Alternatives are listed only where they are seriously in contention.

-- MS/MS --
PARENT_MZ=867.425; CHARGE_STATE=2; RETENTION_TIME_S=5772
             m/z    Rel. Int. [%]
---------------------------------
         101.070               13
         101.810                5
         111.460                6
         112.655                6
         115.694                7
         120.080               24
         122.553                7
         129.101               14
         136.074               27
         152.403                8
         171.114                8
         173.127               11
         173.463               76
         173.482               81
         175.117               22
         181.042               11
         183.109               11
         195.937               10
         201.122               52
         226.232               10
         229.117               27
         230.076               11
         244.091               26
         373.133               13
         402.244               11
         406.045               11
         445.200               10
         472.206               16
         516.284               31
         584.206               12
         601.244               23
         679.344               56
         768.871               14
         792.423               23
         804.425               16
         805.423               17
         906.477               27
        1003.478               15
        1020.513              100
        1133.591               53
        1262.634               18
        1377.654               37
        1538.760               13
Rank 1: DLQDEINNLYNNIR 99%
Chemical formula: C73H116N22O27; Intensity explained: 61%; Bond coverage: 11 of 13; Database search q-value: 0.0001; Measured neutral mass: 1732.835 Da; Residues whose order the peaks leave open: D1-L2, N12-I13
Annotation: 101.070 [Imm-Q], 136.074 [Imm-Y], 175.117 [y1], 201.122 [a2], 229.117 [b2], 244.091 [internal-QD], 373.133 [internal-QDE], 402.244 [y3], 472.206 [b4], 516.284 [y4], 584.206 [b5-NH3], 601.244 [b5], 679.344 [y5], 792.423 [y6], 906.477 [y7], 1003.478 [y8-NH3], 1020.513 [y8], 1133.591 [y9], 1262.634 [y10], 1377.654 [y11]

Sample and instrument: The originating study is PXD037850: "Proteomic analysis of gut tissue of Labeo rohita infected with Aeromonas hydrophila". The analysed material came from Labeo rohita. Experimental condition: material: intestine tissue; treatment: vehicle (PBS injection); time: 48 hours post infection. The proteins were cleaved with trypsin. The instrument in this experiment was Orbitrap Fusion; ions were fragmented by HCD.